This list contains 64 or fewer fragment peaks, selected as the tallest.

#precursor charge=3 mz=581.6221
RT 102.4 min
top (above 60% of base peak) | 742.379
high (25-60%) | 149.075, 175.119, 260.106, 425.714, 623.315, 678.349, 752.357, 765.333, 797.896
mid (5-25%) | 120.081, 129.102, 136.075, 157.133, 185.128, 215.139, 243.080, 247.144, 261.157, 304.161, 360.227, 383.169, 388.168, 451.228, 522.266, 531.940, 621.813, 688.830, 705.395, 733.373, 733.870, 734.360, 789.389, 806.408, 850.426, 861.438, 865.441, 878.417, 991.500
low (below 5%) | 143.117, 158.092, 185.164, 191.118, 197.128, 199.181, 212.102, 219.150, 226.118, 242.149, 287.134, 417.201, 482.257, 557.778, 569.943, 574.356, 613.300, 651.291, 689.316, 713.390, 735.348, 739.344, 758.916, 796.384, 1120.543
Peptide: unknown
Precursor neutral mass: 1741.844 Da

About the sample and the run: Taxonomy: Escherichia coli. Experimental condition: strain: K-12; material: cell pellet; medium: M9 minimal medium with glucose. Proteolysis: trypsin. The measurements used Q Exactive Plus as the mass spectrometer and HCD for fragmentation.